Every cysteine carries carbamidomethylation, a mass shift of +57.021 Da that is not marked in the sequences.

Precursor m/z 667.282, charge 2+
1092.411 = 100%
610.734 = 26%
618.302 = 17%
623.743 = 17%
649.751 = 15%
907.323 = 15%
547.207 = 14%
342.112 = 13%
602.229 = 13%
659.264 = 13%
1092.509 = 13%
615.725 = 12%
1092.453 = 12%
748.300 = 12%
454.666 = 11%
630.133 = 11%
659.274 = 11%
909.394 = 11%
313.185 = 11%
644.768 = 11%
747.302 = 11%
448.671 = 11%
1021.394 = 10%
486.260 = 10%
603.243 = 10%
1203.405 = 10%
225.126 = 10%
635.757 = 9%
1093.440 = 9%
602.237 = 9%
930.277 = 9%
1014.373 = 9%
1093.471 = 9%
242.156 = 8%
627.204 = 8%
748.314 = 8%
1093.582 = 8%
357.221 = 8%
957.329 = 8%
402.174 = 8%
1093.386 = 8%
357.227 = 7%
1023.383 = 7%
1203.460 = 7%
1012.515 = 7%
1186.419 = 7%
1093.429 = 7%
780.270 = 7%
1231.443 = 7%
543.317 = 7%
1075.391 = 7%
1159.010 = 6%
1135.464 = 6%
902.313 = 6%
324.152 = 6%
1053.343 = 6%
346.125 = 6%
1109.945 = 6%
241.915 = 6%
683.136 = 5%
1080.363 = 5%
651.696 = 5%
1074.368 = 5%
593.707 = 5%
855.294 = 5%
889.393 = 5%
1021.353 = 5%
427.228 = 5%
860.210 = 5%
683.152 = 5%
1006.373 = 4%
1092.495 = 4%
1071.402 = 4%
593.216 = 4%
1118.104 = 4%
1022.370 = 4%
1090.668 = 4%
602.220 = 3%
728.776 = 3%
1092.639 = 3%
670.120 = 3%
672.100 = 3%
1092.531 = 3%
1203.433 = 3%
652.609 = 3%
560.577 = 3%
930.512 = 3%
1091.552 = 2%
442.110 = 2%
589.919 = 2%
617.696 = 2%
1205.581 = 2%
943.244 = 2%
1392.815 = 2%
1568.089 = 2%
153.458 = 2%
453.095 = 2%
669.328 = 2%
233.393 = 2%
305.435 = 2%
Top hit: LQANCY(ph)EEVK - 98%
Molecular formula: C53H85N14O22PS | From protein: Cofilin-1 (CFL1, P23528) | Species: Homo sapiens | Observed mass: 1332.549 Da | Stretches of unproven order: Y6-K10
Matched peaks: y5 747.302 | y6 907.323 | y7 1021.353 | y8 1092.411 | y9 2+ 610.734 | b3 313.185 | b4 427.228 | y4-H2O 486.260 | y8-NH3 1075.391 | y9-NH3 1203.433 | y9-NH3 2+ 602.220 | b2-NH3 225.126

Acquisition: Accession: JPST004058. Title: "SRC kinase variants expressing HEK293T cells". Biological source: Homo sapiens. Recorded for this sample: strain: HEK293T; material: cell lysate; extract: TiO2 phosphopeptide enrichment. enzyme=trypsin.